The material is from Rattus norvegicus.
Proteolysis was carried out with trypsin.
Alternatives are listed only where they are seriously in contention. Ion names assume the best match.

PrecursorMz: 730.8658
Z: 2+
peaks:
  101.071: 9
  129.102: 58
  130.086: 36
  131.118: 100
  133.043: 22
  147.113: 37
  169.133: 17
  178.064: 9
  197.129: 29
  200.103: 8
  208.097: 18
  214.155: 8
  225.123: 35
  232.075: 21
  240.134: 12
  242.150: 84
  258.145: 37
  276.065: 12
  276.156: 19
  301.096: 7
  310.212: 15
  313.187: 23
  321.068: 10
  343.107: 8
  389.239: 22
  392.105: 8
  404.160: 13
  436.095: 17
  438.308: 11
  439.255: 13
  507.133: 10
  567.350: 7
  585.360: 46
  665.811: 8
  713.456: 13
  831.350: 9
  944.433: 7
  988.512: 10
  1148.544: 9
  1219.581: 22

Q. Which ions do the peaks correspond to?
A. 147.11 y1 +K, 276.16 y2 +Q[Deamidated], 389.24 y3 +L, 585.36 y5 +PV, 713.46 y6 +K, 988.51 y8 +C[Carbamidomethyl]D, 1148.54 y9 +C[Carbamidomethyl], 1219.58 y10 +A, 242.15 b2 +LQ, 313.19 b3 +A, 129.10 y1-H2O, 130.09 y1-NH3, 258.15 y2-H2O, 665.81 y11-NH3²⁺, 225.12 b2-NH3, 214.16 a2, 169.13 PV-CO internal, 197.13 PV internal, 200.10 QA internal, 232.08 AC[Carbamidomethyl] internal, 276.07 C[Carbamidomethyl]D internal, 310.21 PVL internal, 321.07 C[Carbamidomethyl]C[Carbamidomethyl] internal, 392.11 AC[Carbamidomethyl]C[Carbamidomethyl] internal, 404.16 C[Carbamidomethyl]DK internal, 436.10 C[Carbamidomethyl]C[Carbamidomethyl]D internal, 438.31 KPVL internal, 439.26 PVLQ[Deamidated] internal, 507.13 AC[Carbamidomethyl]C[Carbamidomethyl]D internal, 101.07 imm Q, 133.04 imm C(cam)

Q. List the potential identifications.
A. LQAC[Carbamidomethyl]C[Carbamidomethyl]DKPVLQ[Deamidated]K (0.99)

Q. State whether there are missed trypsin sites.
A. No missed cleavages.

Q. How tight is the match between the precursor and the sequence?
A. From the calculated m/z, 730.8654, an error of +0.5 ppm follows.

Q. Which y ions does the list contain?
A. y1, y2, y3, y5, y6, y8, y9 and y10.